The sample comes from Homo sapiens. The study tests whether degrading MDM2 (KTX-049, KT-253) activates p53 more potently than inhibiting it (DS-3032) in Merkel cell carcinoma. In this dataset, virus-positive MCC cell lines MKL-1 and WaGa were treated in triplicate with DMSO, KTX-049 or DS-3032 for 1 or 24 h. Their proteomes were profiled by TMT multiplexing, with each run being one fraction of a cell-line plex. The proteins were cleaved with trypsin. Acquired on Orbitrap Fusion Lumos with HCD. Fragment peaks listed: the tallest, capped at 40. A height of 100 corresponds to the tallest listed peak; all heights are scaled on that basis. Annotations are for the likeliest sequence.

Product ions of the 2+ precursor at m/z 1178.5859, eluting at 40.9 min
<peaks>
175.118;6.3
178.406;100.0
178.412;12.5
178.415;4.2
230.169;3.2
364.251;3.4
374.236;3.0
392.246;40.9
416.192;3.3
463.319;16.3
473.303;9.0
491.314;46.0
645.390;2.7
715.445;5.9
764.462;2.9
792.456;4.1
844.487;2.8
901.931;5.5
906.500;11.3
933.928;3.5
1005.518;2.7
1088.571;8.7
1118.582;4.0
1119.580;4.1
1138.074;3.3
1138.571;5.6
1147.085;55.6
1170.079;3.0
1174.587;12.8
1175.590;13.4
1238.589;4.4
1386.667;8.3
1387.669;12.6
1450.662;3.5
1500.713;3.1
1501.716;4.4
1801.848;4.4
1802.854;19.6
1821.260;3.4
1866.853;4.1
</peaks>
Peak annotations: 491.314 [b2], 392.246 [b1], 463.319 [a2], 1175.590 [y10-CH4SO isotope], 1174.587 [y10-CH4SO], 1387.669 [y12-CH4SO isotope], 906.500 [b6], 473.303 [b2-H2O], 1386.667 [y12-CH4SO], 175.118 [y1], 715.445 [y6], 1501.716 [y13-CH4SO isotope], 1238.589 [y10], 1801.848 [y16-CH4SO], 792.456 [b5], 1119.580 [b8 isotope], 1118.582 [b8], 1450.662 [y12], 364.251 [a1], 416.192 [int(PGFN)], 1500.713 [y13-CH4SO], 1170.079 [precursor-NH3^2], 764.462 [a5], 844.487 [y7], 645.390 [b4]
Candidate: [TMTpro]-SVPGFNPDSM[Oxidation]C[Carbamidomethyl]ESQVIIR
Posterior probability: 99%
Modified residues: a TMTpro tag on the N-terminus, oxidation on M10 and carbamidomethylation on C11 | Molecular formula: C94[13C]7H163N25[15N]2O33S2 | Calculated mass: 2355.1524 Da | Share of listed intensity explained: 50% | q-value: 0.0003 | From protein: DNA-directed RNA polymerase I subunit RPA1 (POLR1A, O95602) | Location: 723-740 | Taxon: Homo sapiens | Observed mass: 2355.157 Da | Residues the ladder does not order: P3-G4, P7-D8, S9-C11, S13-I17